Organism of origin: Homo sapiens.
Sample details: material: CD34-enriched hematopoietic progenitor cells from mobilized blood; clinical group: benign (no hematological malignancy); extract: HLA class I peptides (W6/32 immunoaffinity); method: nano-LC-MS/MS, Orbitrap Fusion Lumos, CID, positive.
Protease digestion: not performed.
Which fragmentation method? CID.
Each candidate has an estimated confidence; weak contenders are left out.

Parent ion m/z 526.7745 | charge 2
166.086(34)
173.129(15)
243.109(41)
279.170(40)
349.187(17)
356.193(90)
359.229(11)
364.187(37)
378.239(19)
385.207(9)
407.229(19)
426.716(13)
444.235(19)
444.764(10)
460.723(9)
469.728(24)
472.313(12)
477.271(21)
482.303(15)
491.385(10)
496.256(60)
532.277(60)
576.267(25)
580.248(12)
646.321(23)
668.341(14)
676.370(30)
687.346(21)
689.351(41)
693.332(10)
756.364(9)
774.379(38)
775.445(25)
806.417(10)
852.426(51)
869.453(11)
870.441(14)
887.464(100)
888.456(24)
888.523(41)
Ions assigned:
887.464: b8+
356.193: internal NQL
532.277: b5+
852.426: y7+
243.109: internal NQ
279.170: y2+
774.379: b7+
166.086: y1+
646.321: b6+
687.346: internal PSFNQL
407.229: y3+
173.129: a2+
668.341: y5+
870.441: b8-NH3+
869.453: b8-H2O+
756.364: b7-H2O+
385.207: b4+
Best match: SLPSFNQLF
Reliability: confident, 99%
Close rivals: none found
Mods: none; Explained intensity: 55%; Protein match: Protein phosphatase 1F (PPM1F, P49593); Protein positions: 175-183; Species: Homo sapiens; Observed mass: 1051.534 Da; Residues whose order the peaks leave open: S1-L2, P3-S4
Probably co-isolated: SLM(ox)MTIINL, charge 2, m/z 526.28; its peaks: y3+ 359.229, y4+ 472.313, b5+ 580.248, b6+ 693.332, b7+ 806.417